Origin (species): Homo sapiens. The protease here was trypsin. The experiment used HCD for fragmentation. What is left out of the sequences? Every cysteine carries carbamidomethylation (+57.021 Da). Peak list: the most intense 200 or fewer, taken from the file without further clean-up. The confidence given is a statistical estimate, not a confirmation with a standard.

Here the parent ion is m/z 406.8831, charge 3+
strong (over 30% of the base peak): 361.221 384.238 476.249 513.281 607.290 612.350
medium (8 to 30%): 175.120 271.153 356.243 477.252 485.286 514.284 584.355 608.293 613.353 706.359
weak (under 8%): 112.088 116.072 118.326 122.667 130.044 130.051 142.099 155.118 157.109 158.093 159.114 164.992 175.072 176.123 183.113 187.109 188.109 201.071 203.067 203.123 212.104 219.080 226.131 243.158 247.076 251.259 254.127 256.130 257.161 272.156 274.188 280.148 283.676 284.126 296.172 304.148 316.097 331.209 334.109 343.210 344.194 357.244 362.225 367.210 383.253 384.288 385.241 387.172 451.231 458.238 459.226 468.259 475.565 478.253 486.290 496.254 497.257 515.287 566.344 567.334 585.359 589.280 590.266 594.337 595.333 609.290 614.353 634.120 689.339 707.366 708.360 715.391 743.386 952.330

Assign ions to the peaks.
175.120 (y1); 274.188 (y2); 361.221 (y3); 476.249 (y4); 607.290 (y5); 304.148 (y5++); 706.359 (y6); 271.153 (b2); 384.238 (b3); 513.281 (b4); 612.350 (b5); 743.386 (b6); 157.109 (y1-H2O); 158.093 (y1-NH3); 257.161 (y2-NH3); 343.210 (y3-H2O); 344.194 (y3-NH3); 458.238 (y4-H2O); 459.226 (y4-NH3); 589.280 (y5-H2O); 590.266 (y5-NH3); 689.339 (y6-NH3); 254.127 (b2-NH3); 367.210 (b3-NH3); 496.254 (b4-NH3); 594.337 (b5-H2O); 243.158 (a2); 356.243 (a3); 485.286 (a4); 584.355 (a5); 715.391 (a6); 159.114 (internal SV-CO); 175.072 (internal DS-CO); 187.109 (internal SV); 203.067 (internal DS); 219.080 (internal MD-CO); 247.076 (internal MD); 316.097 (internal MDS-H2O); 334.109 (internal MDS); 112.088 (Imm-R-NH3); 176.123 (y1 M+1); 272.156 (b2 M+1); 357.244 (a3 M+1); 362.225 (y3 M+1); 385.241 (b3 M+1); 477.252 (y4 M+1); 478.253 (y4 M+2); 486.290 (a4 M+1); 497.257 (b4-NH3 M+1); 514.284 (b4 M+1); 515.287 (b4 M+2); 585.359 (a5 M+1); 608.293 (y5 M+1); 609.290 (y5 M+2); 613.353 (b5 M+1); 614.353 (b5 M+2); 707.366 (y6 M+1)

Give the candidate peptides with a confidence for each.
{"RNLEVMDSVR": "very strong, 99%"}

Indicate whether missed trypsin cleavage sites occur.
Yes, 1: after R1.

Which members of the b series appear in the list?
b2, b3, b4, b5 and b6.